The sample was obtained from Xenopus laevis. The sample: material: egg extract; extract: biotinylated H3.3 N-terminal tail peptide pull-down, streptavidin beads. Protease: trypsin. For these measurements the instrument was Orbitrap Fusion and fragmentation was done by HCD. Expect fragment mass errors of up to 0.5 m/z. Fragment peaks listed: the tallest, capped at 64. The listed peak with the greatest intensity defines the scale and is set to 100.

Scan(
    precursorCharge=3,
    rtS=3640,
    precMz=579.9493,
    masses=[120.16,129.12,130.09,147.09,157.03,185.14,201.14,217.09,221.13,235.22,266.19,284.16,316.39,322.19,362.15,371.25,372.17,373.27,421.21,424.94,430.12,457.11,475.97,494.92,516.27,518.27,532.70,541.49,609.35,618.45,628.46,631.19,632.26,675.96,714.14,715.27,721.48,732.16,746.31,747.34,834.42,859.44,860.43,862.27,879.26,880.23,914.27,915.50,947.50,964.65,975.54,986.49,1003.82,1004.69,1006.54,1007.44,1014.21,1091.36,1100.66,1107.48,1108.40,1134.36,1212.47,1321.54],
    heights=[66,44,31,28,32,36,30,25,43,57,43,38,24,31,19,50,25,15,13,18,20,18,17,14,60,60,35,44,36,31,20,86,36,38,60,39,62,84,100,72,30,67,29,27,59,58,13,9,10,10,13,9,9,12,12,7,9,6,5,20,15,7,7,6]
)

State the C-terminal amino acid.
Lysine, written K.

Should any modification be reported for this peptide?
None.

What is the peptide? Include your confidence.
KEEEDTFLDLFSHK
Confidence in the match: almost certain, 99%

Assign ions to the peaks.
Imm-F = 120.16, y1-H2O = 129.12, y1 = 147.09, y2-H2O = 266.19, y2 = 284.16, b5²⁺ or y5²⁺ = 316.39, y3 = 371.25, y7-H2O²⁺ = 421.21, y7²⁺ = 430.12, y8-H2O²⁺ = 494.92, b4 = 516.27, y4 = 518.27, y5 or b5 = 631.19, b6 = 732.16, y6 = 746.31, y7 = 859.44, y7 iso1 = 860.43, b7-NH3 = 862.27, b7 = 879.26, y8 = 1006.54, y8 iso1 = 1007.44, b9 or y9 = 1107.48

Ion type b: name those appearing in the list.
b4, b6 and b7.